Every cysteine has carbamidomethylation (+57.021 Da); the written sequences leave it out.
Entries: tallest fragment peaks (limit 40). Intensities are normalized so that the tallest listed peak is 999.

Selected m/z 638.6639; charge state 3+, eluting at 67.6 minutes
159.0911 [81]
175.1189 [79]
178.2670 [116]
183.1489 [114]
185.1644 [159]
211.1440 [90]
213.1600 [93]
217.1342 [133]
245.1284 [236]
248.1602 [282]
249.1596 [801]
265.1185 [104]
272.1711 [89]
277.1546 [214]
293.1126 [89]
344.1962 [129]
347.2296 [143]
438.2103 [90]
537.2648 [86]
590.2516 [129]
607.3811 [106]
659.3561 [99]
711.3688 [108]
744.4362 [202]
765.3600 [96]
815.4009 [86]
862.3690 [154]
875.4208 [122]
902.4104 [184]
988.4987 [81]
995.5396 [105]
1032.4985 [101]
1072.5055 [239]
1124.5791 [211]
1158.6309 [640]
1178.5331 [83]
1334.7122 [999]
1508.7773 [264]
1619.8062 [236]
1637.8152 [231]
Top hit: LYESSPLENHHFIVTK, firm, 99%
Modifications: none | Elemental formula: C88H132N22O26 | Calculated monoisotopic mass: 1912.9683 Da | Precursor error: +0.8 ppm | Intensity explained: 63% | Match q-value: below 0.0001 | Order not shown by the fragments: L1-Y2, P6-L7, N9-H10, F12-I13, T15-K16
Annotated peaks:
| m/z | ion |
|---|---|
| 248.1602 | y2 |
| 347.2296 | y3 |
| 607.3811 | y5 |
| 744.4362 | y6 |
| 995.5396 | y8 |
| 1124.5791 | y9 |
| 1334.7122 | y11 |
| 711.3688 | y12²⁺ |
| 1508.7773 | y13 |
| 1637.8152 | y14 |
| 277.1546 | b2 |
| 659.3561 | y11-NH3²⁺ |
| 1619.8062 | y14-H2O |
| 875.4208 | b15-H2O²⁺ |
| 249.1596 | a2 |
| 183.1489 | internal PL-CO |
| 185.1644 | internal IV-CO |
| 211.1440 | internal PL |
| 213.1600 | internal IV |
| 265.1185 | internal YE-CO |
| 293.1126 | internal YE |

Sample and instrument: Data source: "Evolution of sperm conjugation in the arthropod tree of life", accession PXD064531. Sample details: organism: Cuerna striata; material: spermatostyles (pooled from several males); extract: SDS-PAGE gel slice, in-gel tryptic digest; fraction: gel slice 2. Enzyme used for proteolysis: trypsin. What were the spectra measured on? Orbitrap Fusion Lumos.